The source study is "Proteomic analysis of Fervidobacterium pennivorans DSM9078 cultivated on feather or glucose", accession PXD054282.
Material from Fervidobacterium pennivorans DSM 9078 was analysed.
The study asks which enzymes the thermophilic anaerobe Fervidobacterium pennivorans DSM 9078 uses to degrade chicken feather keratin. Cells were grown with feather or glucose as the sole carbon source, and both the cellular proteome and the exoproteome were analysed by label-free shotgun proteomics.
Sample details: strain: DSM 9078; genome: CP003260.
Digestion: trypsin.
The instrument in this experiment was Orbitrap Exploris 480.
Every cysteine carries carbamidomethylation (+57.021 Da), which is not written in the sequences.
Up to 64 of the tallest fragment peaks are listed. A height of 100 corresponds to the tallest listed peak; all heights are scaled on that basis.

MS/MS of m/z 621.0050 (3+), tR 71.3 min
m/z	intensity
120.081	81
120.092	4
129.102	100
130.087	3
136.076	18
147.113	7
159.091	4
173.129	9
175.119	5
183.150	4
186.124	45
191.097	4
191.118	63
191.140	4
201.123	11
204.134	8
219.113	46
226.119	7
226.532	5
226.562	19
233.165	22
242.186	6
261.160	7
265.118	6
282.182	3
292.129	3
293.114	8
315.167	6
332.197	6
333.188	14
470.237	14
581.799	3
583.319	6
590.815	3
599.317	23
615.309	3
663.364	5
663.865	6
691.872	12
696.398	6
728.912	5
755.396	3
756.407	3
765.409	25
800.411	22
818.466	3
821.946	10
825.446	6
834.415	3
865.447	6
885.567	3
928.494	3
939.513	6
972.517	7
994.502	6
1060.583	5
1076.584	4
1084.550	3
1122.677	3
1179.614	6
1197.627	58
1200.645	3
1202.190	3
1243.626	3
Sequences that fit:
1) AFIFGKPQFELLHEGK (99%)
Error: -0.1 ppm
Backbone bonds with an ion: 12 of 15
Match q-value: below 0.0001
Source protein: AICAR transformylase/IMP cyclohydrolase PurH (Ferpe_1967, H9UES2)
Residues: 31-46
Fragment matches: 120.081 Imm-F, 129.102 y1-H2O, 130.087 y1-NH3, 147.113 y1, 186.124 y2-H2O, 191.118 a2, 204.134 y2, 219.113 b2, 226.119 PQ internal, 233.165 FI-CO internal, 261.160 FI internal, 315.167 y3-H2O, 332.197 b3, 470.237 y4, 583.319 y5, 599.317 y10^2+, 615.309 PQFEL internal, 663.364 y11^2+, 663.865 y11^2+ isotope, 691.872 y12^2+, 696.398 y6, 756.407 b13-NH3^2+, 765.409 y13^2+, 821.946 y14^2+, 825.446 y7, 972.517 y8, 1179.614 y10-H2O, 1197.627 y10